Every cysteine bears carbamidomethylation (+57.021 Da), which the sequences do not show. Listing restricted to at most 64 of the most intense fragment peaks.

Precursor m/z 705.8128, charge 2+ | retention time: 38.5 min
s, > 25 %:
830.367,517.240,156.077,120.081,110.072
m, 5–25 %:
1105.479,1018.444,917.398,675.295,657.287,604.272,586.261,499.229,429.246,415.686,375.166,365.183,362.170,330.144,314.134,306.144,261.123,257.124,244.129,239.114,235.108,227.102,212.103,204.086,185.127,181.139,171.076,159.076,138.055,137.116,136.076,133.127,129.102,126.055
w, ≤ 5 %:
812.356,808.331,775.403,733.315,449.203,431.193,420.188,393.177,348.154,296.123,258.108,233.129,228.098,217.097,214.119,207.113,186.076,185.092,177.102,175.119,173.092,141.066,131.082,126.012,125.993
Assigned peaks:
- y1, 156.077
- y2, 257.124
- y3, 420.188
- y4, 517.240
- y5, 604.272
- y6, 733.315
- y7, 830.367
- y7(2+), 415.686
- y8, 917.398
- y9, 1018.444
- y10, 1105.479
- b2, 159.076
- b3, 306.144
- b4, 393.177
- y2-H2O, 239.114
- y4-H2O, 499.229
- y5-H2O, 586.261
- y7-H2O, 812.356
- b2-H2O, 141.066
- b4-H2O, 375.166
- a2, 131.082
- a4, 365.183
- internal SP, 185.092
- internal FS-CO, 207.113
- internal FS-H2O, 217.097
- internal PE, 227.102
- internal PY-CO, 233.129
- internal FS, 235.108
- internal PY, 261.123
- internal SPE-H2O, 296.123
- internal SPE, 314.134
- internal SPY-H2O, 330.144
- internal SPY, 348.154
- internal PYT, 362.170
- internal SPYT, 449.203
- internal PESPYT, 675.295
- H immonium, 110.072
- F immonium, 120.081
- Y immonium, 136.076
Sequence: TGFSTSPESPYTH, 0.99
PTMs: none; Calculated mass: 1409.6099 Da; Explained intensity: 74%; Observed mass: 1409.611 Da; Order not shown by the fragments: T1-G2

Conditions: The sample was obtained from Homo sapiens. Recorded for this sample: strain: DG75; material: Burkitt lymphoma cells; extract: phosphotyrosine enrichment; method: Q Exactive LC-MS/MS. Fragmentation type: HCD.